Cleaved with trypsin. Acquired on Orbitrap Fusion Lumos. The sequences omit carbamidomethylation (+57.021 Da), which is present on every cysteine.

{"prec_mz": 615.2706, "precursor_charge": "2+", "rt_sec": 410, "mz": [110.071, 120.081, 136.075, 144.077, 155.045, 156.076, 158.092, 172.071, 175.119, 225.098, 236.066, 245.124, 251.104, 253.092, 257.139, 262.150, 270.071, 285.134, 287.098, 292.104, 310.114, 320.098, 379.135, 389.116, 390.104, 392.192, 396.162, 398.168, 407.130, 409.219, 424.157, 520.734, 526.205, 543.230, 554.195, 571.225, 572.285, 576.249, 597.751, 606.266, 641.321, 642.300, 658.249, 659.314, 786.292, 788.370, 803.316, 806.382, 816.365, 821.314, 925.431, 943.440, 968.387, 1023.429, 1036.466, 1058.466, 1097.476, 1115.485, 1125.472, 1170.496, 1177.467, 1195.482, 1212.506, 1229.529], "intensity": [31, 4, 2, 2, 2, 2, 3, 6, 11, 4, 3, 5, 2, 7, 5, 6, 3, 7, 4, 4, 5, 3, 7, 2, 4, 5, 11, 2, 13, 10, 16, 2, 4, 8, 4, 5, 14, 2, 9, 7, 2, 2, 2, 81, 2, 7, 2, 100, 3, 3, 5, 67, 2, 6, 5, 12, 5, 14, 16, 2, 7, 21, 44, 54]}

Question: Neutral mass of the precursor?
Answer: 1228.527 Da = 2 × (m/z − 1.00728).

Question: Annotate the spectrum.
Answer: 175.119 -> y1 +R, 262.150 -> y2 +S, 409.219 -> y3 +F, 572.285 -> y4 +Y, 659.314 -> y5 +S, 806.382 -> y6 +F, 943.440 -> y7 +H, 1058.466 -> y8 +D, 1115.485 -> y9 +G, 172.071 -> b2 +NG, 287.098 -> b3 +D, 424.157 -> b4 +H, 571.225 -> b5 +F, 821.314 -> b7 +SY, 968.387 -> b8 +F, 158.092 -> y1-NH3, 245.124 -> y2-NH3, 392.192 -> y3-NH3, 788.370 -> y6-H2O, 925.431 -> y7-H2O, 520.734 -> y8-H2O++, 1097.476 -> y9-H2O, 155.045 -> b2-NH3, 270.071 -> b3-NH3, 407.130 -> b4-NH3, 554.195 -> b5-NH3, 803.316 -> b7-H2O, 144.077 -> a2, 396.162 -> a4, 543.230 -> a5, 606.266 -> p-H2O++, 1229.529 -> p, 225.098 -> internal DH-CO, 251.104 -> internal SY, 253.092 -> internal DH, 257.139 -> internal HF-CO, 285.134 -> internal HF, 310.114 -> internal GDH, 398.168 -> internal FSY, 110.071 -> immonium H, 120.081 -> immonium F, 136.075 -> immonium Y

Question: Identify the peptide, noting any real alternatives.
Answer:
1. NGDHFSYFSR [0.99]

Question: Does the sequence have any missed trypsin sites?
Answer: The peptide contains none.

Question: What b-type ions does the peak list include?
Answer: b2, b3, b4, b5, b7 and b8.

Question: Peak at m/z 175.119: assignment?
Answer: m/z 175.119 = y1; the last residue (R), charge 1+.